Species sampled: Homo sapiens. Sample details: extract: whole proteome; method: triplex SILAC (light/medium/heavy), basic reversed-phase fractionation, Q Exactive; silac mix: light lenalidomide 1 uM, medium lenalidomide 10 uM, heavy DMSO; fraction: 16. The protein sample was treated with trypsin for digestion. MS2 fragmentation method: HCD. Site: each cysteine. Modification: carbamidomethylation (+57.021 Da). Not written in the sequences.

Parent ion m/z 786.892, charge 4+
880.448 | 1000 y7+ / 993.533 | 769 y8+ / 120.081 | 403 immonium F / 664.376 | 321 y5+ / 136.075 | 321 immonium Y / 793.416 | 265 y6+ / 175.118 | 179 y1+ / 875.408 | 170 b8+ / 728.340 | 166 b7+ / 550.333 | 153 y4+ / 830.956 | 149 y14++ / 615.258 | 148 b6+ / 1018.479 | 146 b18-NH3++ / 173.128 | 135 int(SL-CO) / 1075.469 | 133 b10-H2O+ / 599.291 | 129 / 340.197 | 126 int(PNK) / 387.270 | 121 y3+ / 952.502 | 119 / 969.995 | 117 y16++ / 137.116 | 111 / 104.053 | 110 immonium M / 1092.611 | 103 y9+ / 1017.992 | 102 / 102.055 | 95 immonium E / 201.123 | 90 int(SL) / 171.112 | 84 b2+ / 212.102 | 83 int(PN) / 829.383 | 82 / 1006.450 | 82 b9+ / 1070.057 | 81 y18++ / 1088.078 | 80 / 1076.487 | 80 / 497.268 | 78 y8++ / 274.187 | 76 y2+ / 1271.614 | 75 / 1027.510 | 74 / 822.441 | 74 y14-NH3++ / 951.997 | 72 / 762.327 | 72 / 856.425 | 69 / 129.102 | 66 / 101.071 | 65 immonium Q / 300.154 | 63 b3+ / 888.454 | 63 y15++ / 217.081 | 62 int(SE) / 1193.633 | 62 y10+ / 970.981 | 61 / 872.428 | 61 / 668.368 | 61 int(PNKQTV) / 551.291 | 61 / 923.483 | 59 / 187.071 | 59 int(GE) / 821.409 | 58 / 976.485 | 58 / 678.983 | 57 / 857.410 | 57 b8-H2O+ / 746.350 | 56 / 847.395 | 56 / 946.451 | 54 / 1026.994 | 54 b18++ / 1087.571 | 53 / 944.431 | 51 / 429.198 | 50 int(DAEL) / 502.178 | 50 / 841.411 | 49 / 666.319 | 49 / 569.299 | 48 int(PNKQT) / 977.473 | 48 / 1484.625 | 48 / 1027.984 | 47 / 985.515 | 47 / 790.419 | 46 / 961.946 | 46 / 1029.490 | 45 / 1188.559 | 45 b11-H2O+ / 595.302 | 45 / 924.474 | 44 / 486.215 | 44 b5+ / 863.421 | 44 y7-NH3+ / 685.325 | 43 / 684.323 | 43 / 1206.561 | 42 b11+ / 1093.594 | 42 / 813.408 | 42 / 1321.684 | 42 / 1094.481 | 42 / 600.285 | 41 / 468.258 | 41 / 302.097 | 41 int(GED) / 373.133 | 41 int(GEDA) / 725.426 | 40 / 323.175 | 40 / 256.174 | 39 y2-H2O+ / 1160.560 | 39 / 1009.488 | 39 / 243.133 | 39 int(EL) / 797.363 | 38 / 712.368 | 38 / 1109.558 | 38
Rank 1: IGEDAELFMSLYDPNKQTVISENYLVR
Certainty: high, 99%
Runners-up: none
Molecular formula: C140H218N34O46S; Explained intensity: 69%; Backbone bonds with an ion: 20 of 26; Organism: Homo sapiens; Precursor neutral mass: 3143.539 Da; Residues the ladder does not order: I1-G2, D4-A5, S10-L11, P14-Q17